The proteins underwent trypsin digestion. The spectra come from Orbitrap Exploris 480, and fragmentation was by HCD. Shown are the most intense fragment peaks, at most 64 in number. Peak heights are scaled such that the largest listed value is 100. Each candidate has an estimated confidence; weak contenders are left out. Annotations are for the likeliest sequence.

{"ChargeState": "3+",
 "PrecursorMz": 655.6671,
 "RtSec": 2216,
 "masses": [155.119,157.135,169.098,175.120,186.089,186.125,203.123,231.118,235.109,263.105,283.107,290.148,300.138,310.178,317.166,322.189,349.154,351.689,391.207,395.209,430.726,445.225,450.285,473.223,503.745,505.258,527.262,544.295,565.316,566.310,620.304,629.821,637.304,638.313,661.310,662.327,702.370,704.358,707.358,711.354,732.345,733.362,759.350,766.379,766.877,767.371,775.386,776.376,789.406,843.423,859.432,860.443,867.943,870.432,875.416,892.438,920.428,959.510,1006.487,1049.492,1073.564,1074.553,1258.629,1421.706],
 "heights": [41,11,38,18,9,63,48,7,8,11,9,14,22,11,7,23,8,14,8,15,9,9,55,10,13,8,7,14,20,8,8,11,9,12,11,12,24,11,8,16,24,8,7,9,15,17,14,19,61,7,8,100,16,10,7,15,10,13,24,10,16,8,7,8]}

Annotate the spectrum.
450.285 → y3
565.316 → y4
702.370 → y5
351.689 → y5^2
789.406 → y6
395.209 → y6^2
860.443 → y7
430.726 → y7^2
959.510 → y8
1073.564 → y9
1258.629 → y11
629.821 → y11^2
1421.706 → y12
711.354 → y12^2
775.386 → y13^2
867.943 → y14^2
231.118 → b2
544.295 → b4
707.358 → b5
892.438 → b7
1006.487 → b8
503.745 → b8^2
843.423 → y7-17
766.379 → y13-18^2
766.877 → y13-17^2
859.432 → y14-17^2
527.262 → b4-17
875.416 → b7-17
203.123 → a2
186.089 → int. GQ
235.109 → int. DF-28
263.105 → int. DF
317.166 → int. MK[+57.0215]
349.154 → int. QYG
445.225 → int. MK[+57.0215]Q

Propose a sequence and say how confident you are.
1) VMK[+57.0215]QYGQNVASHDFRK (prob. 90%)

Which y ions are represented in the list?
y3, y4, y5, y6, y7, y8, y9, y11, y12, y13 and y14.

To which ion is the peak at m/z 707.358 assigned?
Assignment for m/z 707.358: b5, i.e. the first 5 residues (VMKQY), charge 1+.

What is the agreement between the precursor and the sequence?
By calculation the m/z is 655.6635, which means an error of +5.5 ppm.

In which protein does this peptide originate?
Egg-specific protein (693022, Q17219), residues 450 to 465.